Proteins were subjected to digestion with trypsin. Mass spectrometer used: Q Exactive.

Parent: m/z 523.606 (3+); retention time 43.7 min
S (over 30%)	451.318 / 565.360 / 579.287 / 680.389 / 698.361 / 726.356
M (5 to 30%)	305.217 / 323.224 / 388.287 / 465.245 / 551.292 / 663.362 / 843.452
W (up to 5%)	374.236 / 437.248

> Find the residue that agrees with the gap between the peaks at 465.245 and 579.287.
Delta = 114.042; match: asparagine (N) (residue mass 114.043).

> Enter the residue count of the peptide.
7 residues.

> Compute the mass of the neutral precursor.
It comes to 1567.796 Da, via (m/z − 1.00728) × 3.

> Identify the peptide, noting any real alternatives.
{"[TMTpro]-C[Carbamidomethyl]NFYDNK[TMTpro]": 0.99}

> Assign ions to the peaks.
a1 = 437.248, y1 = 451.318, b1 = 465.245, a2 = 551.292, y2 = 565.360, b2 = 579.287, y3-NH3 = 663.362, y3 = 680.389, a3 = 698.361, b3 = 726.356, y4 = 843.452

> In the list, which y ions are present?
y1, y2, y3 and y4.

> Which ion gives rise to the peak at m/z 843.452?
You are looking at y4 at m/z 843.452, which corresponds to the last 4 residues (YDNK), charge 1+.

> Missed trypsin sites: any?
Count: 0.

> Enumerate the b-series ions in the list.
b1, b2 and b3.